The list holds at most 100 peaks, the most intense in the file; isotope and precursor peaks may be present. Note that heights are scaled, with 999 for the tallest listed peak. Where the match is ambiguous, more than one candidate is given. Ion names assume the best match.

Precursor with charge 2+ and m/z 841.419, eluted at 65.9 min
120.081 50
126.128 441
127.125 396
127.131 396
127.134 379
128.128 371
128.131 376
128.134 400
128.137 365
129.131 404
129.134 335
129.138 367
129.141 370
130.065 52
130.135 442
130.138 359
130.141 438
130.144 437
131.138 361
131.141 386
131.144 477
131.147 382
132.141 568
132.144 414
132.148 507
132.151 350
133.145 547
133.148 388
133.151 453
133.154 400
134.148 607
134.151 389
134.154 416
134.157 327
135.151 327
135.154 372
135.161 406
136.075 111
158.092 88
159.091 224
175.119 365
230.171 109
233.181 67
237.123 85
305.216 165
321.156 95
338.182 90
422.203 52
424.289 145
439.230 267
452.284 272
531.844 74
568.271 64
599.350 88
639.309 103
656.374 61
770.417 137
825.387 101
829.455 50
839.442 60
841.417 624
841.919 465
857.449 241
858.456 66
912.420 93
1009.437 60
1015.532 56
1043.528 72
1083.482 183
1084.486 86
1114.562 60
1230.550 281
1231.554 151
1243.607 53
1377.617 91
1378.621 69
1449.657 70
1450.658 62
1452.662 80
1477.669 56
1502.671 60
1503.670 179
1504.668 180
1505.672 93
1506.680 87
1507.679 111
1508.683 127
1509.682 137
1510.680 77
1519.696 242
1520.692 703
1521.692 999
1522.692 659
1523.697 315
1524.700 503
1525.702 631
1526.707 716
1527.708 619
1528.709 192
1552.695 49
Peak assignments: immonium F 120.081; reporter ion 126.128; reporter ion 127.125; reporter ion 127.131; reporter ion 127.134; reporter ion 128.128; reporter ion 128.131; reporter ion 128.134; reporter ion 128.137; reporter ion 129.131; reporter ion 129.134; reporter ion 129.138; reporter ion 129.141; reporter ion 130.135; reporter ion 130.138; reporter ion 130.141; reporter ion 130.144; reporter ion 131.138; reporter ion 131.141; reporter ion 131.144; reporter ion 131.147; reporter ion 132.141; reporter ion 132.144; reporter ion 132.148; reporter ion 132.151; reporter ion 133.145; reporter ion 133.148; reporter ion 133.151; reporter ion 133.154; reporter ion 134.148; reporter ion 134.151; reporter ion 134.154; reporter ion 134.157; reporter ion 135.151; reporter ion 135.154; reporter ion 135.161; immonium Y 136.075; y1-NH3 158.092; immonium W 159.091; y1 175.119; intact tag 305.216; y2-NH3 321.156; y2 338.182; y3-NH3 422.203; a1 424.289; y3 439.230; b1 452.284; y4 568.271; b2 599.350; y5 639.309; b3 656.374; b4 770.417; y6 825.387; a5 829.455; b5-H2O 839.442; parent^2 841.417; parent^2 isotope 841.919; b5 857.449; b5 isotope 858.456; y7 912.420; y8-NH3 1009.437; a6 1015.532; b6 1043.528; y9 1083.482; y9 isotope 1084.486; b7 1114.562; y10 1230.550; y10 isotope 1231.554; b8 1243.607
Assignment: (+304.21)-FFGNSWAETYR
Assignment confidence: almost certain, 99%
Elemental formula: C73[13C]7H109N17[15N]2O21
Backbone bonds with an ion: 10 of 10
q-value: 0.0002
From protein: Aflatoxin B1 aldehyde reductase member 2 (AKR7A2, O43488)
Protein's organism: Homo sapiens
Measured neutral mass: 1680.823 Da

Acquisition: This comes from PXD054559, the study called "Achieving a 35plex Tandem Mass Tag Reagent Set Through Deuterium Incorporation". Source species: Homo sapiens. The sample: material: cells. Cleavage enzyme: trypsin. Tandem mass spectra were obtained by HCD.